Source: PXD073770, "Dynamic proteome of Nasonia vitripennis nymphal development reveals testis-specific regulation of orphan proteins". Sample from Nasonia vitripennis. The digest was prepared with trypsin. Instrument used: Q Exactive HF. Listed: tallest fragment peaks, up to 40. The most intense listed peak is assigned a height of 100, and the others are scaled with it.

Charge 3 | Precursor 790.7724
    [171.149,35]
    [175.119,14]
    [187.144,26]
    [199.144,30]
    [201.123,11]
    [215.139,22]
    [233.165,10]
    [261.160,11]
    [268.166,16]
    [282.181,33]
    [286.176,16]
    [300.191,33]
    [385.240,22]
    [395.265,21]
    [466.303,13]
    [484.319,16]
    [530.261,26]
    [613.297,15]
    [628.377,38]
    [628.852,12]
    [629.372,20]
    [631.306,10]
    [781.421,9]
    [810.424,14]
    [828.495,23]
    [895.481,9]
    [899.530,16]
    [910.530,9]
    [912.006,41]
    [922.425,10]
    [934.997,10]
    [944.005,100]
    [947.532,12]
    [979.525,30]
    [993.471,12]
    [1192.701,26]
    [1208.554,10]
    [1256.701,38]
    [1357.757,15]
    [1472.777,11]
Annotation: {"a2": 171.149, "y1": 175.119, "int. TI-CO": 187.144, "b2": 199.144, "int. VT": 201.123, "int. TI": 215.139, "int. LF-CO": 233.165, "int. LF": 261.160, "int. PGL": 268.166, "b3-H2O": 282.181, "int. TIA": 286.176, "b3": 300.191, "b4-H2O": 395.265, "b5-H2O": 466.303, "int. PGLFD": 530.261, "y5": 628.377, "y11^2+": 628.852, "int. PGLFDT": 631.306, "y14^2+": 810.424, "y7": 828.495, "y16^2+": 895.481, "y8": 899.530, "y17-CH4SO^2+": 912.006, "y17-H2O^2+": 934.997, "y17^2+": 944.005, "y18^2+": 979.525, "y11-CH4SO": 1192.701, "y11": 1256.701, "y12": 1357.757, "y13": 1472.777}
What it could be:
  VVTIAPGLFDTPM(ox)LASLPEKVR (99%)
Mods: oxidation on M13
Formula: C108H180N26O31S
Precursor mass error: -3.2 ppm
Explained intensity: 84%
Observed mass: 2369.295 Da
Order not shown by the fragments: G7-L8, P12-L14, S16-L17, P18-V21